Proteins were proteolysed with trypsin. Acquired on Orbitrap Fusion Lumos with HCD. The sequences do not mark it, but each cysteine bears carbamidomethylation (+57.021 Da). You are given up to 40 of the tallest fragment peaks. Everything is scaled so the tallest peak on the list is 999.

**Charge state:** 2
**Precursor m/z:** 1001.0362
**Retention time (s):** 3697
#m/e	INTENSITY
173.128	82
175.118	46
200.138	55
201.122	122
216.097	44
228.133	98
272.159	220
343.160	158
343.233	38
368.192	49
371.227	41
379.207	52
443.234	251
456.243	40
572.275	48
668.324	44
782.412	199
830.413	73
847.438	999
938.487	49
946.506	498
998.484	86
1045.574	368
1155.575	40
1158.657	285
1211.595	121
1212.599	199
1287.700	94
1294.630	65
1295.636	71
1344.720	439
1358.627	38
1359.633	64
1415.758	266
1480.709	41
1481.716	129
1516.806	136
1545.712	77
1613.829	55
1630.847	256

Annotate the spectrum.
* 175.12 = y1
* 379.21 = y3
* 847.44 = y8
* 946.51 = y9
* 1045.57 = y10
* 1158.66 = y11
* 1287.70 = y12
* 1344.72 = y13
* 1415.76 = y14
* 1516.81 = y15
* 1630.85 = y16
* 201.12 = b2
* 272.16 = b3
* 371.23 = b4
* 830.41 = y8-NH3
* 1613.83 = y16-NH3
* 938.49 = b10-H2O
* 173.13 = a2
* 343.23 = a4
* 216.10 = internal NT
* 368.19 = internal VPNG

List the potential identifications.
{"TVAVNTAGELVVPNGSIGFR": 0.99}

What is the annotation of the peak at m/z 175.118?
m/z 175.118 is identified as y1, representing the last residue (R), charge 1+.

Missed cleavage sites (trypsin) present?
Zero.

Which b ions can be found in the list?
b2, b3 and b4.

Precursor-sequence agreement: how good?
Using the theoretical m/z of 1001.0418, one obtains an error of -5.6 ppm.